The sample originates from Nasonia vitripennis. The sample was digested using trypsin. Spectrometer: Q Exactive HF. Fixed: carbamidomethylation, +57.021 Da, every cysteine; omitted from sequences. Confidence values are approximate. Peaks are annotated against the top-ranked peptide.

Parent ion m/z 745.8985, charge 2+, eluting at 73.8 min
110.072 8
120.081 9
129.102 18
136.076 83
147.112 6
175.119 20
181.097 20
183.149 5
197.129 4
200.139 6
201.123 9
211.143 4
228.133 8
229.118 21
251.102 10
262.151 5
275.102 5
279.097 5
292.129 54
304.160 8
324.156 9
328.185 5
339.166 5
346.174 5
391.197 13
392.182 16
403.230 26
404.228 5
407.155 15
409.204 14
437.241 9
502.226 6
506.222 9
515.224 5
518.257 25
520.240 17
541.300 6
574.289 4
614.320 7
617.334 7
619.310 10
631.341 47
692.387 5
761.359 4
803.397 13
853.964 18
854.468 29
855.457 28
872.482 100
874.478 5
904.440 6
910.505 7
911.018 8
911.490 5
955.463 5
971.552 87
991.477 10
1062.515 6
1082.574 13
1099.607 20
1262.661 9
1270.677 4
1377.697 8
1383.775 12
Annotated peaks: 136.076 = imm Y; 175.119 = y1; 200.139 = internal QV-CO; 201.123 = a2; 228.133 = internal QV; 229.118 = b2; 251.102 = internal DY-CO; 279.097 = internal DY; 292.129 = internal YQ; 304.160 = y2; 328.185 = internal LDV; 391.197 = internal YQV; 392.182 = b3; 403.230 = y3; 407.155 = internal DYQ; 502.226 = b4-H2O; 506.222 = internal DYQV; 518.257 = y4; 520.240 = b4; 541.300 = y9-H2O 2+; 614.320 = y5-NH3; 619.310 = b5; 631.341 = y5; 854.468 = y7-H2O; 855.457 = y7-NH3; 872.482 = y7; 971.552 = y8; 1082.574 = y9-NH3; 1099.607 = y9; 1377.697 = y11
Possible sequences: {"LDYQVQILDVER": "99%"}
PTMs: none
Precursor error: +3.2 ppm
Explained intensity: 73%
Bond coverage: 10 of 11
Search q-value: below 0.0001
Organism: Nasonia vitripennis
Order not fixed by the main ion series: Q6-I7